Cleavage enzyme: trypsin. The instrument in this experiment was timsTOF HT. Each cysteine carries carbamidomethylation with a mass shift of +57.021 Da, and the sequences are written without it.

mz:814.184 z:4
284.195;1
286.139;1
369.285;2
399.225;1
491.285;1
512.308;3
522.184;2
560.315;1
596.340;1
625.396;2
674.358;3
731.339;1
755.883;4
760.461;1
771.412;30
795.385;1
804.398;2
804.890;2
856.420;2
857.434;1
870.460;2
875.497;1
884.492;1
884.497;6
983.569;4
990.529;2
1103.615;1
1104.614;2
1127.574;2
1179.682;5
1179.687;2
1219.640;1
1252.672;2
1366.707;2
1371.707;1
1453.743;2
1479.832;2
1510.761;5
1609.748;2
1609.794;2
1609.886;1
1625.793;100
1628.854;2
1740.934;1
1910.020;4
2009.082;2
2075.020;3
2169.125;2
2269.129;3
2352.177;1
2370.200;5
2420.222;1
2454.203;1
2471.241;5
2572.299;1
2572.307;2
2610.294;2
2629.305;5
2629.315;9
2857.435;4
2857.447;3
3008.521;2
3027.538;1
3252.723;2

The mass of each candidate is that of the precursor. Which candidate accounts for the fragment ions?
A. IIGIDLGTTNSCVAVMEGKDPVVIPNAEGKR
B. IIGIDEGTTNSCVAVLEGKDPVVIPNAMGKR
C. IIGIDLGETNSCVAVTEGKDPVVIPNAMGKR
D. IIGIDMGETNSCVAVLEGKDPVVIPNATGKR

Option A. b and y ions matched: 22 for A, 7 for B, 10 for C and 5 for D.

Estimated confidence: 99%
Peak labels: y_7 = 771.41, b_9 = 884.50, b_23 = 2370.20, y_23 = 2471.24, y_25 = 2629.31, y_11 = 1179.68, y_9 = 983.57, y_18 = 1910.02, y_27 = 2857.44, y_6 = 674.36, b_5 = 512.31, b_20 = 2075.02, y_20 = 2169.13, b_6 = 625.40, y_16^2+ = 870.46, y_14 = 1479.83, b_22-NH3^2+ = 1127.57, y_19 = 2009.08, y_29 = 3027.54, y_24 = 2572.30, b_3 = 284.20, internal IGID = 399.23, y_5 = 560.32, y_26^2+ = 1371.71, b_23-H2O = 2352.18, y_23-NH3 = 2454.20, internal GID = 286.14